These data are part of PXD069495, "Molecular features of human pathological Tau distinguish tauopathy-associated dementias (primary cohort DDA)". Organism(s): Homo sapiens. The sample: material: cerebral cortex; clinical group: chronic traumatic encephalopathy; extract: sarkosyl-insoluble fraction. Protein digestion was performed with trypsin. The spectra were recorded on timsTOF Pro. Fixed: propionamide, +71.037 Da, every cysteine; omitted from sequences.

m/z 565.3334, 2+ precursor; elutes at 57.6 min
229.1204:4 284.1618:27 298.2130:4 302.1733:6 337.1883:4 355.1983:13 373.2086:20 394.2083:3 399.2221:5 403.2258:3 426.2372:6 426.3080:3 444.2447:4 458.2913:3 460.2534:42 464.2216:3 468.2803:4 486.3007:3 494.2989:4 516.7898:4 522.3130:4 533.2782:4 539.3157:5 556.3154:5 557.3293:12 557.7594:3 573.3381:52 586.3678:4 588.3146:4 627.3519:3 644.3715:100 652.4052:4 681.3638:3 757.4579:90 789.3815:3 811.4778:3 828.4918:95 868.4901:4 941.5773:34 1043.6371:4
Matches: {"STIALALGVER": 0.99}
Modifications: none
Chemical formula: C49H88N14O16
Monoisotopic mass: 1128.6503 Da
Intensity explained: 89%
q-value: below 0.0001
Measured neutral mass: 1128.652 Da
Termini: one end was not made by the enzyme
Residues whose order the peaks leave open: S1-T2, V9-R11
Interpreted peaks: 644.3715 y6+ | 828.4918 y8+ | 757.4579 y7+ | 573.3381 y5+ | 460.2534 y4+ | 941.5773 y9+ | 284.1618 b3-H2O+ | 373.2086 b4+ | 355.1983 b4-H2O+ | 557.3293 b6+ | 302.1733 b3+ | 539.3157 b6-H2O+ | 399.2221 internal-LGVE | 556.3154 y5-NH3+ | 229.1204 internal-VE | 468.2803 b5-H2O+ | 652.4052 b7-H2O+ | 298.2130 internal-IAL | 403.2258 y3+ | 811.4778 y8-NH3+ | 486.3007 b5+ | 627.3519 y6-NH3+